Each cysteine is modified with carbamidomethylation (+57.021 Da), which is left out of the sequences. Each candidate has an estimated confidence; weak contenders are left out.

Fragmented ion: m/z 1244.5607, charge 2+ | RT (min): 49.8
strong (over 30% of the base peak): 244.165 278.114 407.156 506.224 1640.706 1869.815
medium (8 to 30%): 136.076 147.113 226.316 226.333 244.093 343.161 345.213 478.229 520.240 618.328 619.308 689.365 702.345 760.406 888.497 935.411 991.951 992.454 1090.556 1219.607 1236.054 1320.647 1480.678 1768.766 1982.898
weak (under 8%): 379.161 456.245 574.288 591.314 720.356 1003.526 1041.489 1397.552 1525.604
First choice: YNEVLTQCCTESDKAACLTPK
Est. probability: 0.99
Mods: only the fixed ones; Molecular formula: C102H166N28O38S3; Mass error: -0.5 ppm; Intensity explained: 91%; Bond coverage: 18 of 20; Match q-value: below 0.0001; Protein match: Albumin (Alb, P02770); Species: Rattus norvegicus
Identified fragments:
407.16  b3
244.17  y2
278.11  b2
506.22  b4
1869.82  y16
1640.71  y14
345.21  y3
343.16  internal NEV
888.50  y8
1480.68  y13
1090.56  y10
244.09  internal NE
992.45  y17^2+ iso1
1768.77  y15
136.08  imm(Y)
935.41  y16^2+
619.31  b5
618.33  y5
991.95  y17^2+
1320.65  y12
147.11  y1
760.41  y7
1982.90  y17
1236.05  p-17^2+
478.23  a4
689.37  y6
1219.61  y11
702.35  b6-18
456.25  internal NEVL
1041.49  y18^2+
379.16  a3
720.36  b6
1003.53  y9
591.31  a5

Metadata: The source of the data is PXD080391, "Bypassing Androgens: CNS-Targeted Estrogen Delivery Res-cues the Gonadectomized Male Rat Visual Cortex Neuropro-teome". Source species: Rattus norvegicus. The digesting enzyme was trypsin. Analysis was carried out on Orbitrap Exploris 480.